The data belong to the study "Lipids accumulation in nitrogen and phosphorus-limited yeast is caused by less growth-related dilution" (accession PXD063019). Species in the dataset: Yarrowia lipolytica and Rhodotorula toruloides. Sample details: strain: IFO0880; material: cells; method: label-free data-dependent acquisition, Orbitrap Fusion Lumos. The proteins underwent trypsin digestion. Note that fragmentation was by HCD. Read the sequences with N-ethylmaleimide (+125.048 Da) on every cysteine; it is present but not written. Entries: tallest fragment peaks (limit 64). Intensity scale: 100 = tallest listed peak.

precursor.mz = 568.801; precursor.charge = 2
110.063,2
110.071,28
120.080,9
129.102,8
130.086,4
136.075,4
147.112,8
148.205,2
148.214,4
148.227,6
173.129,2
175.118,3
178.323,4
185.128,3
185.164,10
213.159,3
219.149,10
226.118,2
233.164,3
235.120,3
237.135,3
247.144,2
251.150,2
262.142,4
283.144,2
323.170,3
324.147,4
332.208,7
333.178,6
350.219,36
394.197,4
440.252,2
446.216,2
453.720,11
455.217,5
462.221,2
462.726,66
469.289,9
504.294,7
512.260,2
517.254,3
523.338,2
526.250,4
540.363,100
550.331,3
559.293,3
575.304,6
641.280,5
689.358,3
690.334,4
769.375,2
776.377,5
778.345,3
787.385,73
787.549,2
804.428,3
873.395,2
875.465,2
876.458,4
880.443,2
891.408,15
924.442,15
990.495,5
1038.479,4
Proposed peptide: LVHPDLEADK
Confidence in the match: confident, 99%
Elemental formula: C50H81N13O17
Monoisotopic mass: 1135.5873 Da
Matched intensity: 58%
Neutral mass: 1135.587 Da
Cleavage: one end was not made by the enzyme
Residues whose order the peaks leave open: none
Fragment assignments: Imm-H (110.07), y1-H2O (129.10), y1-NH3 (130.09), y1 (147.11), a2 (185.16), b2 (213.16), internal HP (235.12), internal VH (237.14), y2 (262.14), b3-H2O (332.21), y3 (333.18), b3 (350.22), y7^2 (394.20), y8-H2O^2 (453.72), internal PDLE (455.22), y4 (462.22), y8^2 (462.73), y9^2 (512.26), internal PDLEA (526.25), y5 (575.30), internal PDLEAD (641.28), y6 (690.33), y7-H2O (769.38), y7 (787.39), b7 (804.43), b8 (875.47), y8 (924.44), b9 (990.50)